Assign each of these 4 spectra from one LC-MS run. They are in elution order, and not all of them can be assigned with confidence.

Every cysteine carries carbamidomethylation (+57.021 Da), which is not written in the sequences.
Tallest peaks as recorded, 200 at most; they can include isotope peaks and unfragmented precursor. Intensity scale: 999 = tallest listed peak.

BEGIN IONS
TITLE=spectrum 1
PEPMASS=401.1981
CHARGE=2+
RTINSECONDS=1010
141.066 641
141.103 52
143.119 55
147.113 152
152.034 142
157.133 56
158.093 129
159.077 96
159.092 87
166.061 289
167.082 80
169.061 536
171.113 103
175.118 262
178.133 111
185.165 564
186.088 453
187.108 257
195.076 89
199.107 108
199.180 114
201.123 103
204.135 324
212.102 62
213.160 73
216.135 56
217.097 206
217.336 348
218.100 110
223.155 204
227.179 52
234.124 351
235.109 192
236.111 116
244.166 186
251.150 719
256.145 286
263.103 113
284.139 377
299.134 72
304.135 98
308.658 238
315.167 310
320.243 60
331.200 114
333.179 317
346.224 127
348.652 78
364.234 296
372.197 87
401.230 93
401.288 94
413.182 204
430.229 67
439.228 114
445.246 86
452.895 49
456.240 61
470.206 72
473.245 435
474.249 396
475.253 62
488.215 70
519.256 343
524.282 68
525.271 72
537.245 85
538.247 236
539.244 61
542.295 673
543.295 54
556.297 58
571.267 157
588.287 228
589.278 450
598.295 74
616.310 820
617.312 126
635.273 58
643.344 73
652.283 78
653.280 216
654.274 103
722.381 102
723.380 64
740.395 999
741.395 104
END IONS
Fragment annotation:
- 147.11: y(1)
- 204.14: y(2)
- 333.18: y(3)
- 519.26: y(4)
- 616.31: y(5)
- 308.66: y(5)²⁺
- 186.09: b(2)
- 187.11: y(2)-NH3
- 315.17: y(3)-H2O
- 598.30: y(5)-H2O
- 169.06: b(2)-NH3
- 158.09: a(2)
- 413.18: internal-PWE
- 470.21: internal-PWEG
- 159.09: immonium W
- 617.31: y(5) isotope
Possible identities:
* ANPWEGK | 98%
Precursor mass error: -0.1 ppm
Probable second peptide in the scan: VILHPTPNSPK/3 at m/z 401.57, with b(2) 213.16, y(2) 244.17, y(3) 331.20, y(5) 542.30, y(6) 643.34, y(7) 740.40

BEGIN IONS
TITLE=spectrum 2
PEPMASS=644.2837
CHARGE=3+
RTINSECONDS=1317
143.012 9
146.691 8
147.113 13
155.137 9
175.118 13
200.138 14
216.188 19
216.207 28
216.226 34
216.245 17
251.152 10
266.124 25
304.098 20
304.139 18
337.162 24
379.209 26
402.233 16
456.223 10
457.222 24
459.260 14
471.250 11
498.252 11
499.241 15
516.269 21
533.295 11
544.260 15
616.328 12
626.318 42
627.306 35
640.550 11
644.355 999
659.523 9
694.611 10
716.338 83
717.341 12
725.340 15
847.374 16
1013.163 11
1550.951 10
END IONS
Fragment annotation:
- 147.11: y(1)
- 402.23: y(4)
- 459.26: y(5)
- 716.34: y(7)
- 847.37: y(8)
- 337.16: b(3)
- 725.34: b(7)
- 717.34: y(7) isotope
Possible identities:
* AHQPYGAQACMPCGPGTK | 90%
Precursor mass error: +0.4 ppm

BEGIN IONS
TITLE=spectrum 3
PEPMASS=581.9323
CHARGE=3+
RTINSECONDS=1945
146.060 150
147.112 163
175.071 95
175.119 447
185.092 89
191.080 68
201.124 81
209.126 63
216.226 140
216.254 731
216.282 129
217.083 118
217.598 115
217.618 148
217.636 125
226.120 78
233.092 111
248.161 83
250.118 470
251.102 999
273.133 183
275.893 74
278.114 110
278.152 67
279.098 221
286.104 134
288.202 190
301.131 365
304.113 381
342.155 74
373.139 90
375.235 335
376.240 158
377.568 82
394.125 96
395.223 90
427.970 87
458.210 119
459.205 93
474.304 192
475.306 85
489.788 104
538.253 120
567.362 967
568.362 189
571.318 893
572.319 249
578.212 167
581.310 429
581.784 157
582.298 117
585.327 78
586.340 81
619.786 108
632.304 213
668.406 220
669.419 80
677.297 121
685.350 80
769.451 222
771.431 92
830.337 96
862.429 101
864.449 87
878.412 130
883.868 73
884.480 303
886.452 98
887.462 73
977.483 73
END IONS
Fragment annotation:
- 175.12: y(1)
- 632.30: y(6)
- 538.25: y(10)²⁺
- 619.79: y(11)²⁺
- 677.30: y(12)²⁺
- 278.11: b(2)
- 250.12: a(2)
Possible identities:
* NYLDYGEEKGEEAAR | 90%
Precursor mass error: +0.2 ppm
Probable second peptide in the scan: DYDTTPPVVR/2 at m/z 581.79, with b(2) 279.10, b(3) 394.13, y(5) 567.36, y(6) 668.41, y(8) 884.48

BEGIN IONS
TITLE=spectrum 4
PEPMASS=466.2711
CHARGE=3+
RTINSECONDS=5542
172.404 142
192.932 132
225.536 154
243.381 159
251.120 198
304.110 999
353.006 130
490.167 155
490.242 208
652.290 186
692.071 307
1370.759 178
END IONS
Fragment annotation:
- 490.24: y(4)
Possible identities:
* TLAQVLAPLMSPR | 60%

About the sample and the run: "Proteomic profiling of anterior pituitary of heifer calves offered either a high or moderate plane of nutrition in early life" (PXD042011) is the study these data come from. The material is from Bos taurus. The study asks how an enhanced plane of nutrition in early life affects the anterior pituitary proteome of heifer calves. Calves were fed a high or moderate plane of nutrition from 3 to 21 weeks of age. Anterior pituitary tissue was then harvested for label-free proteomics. Protein cleavage by trypsin. Fragmentation by HCD; spectra measured on Q Exactive HF.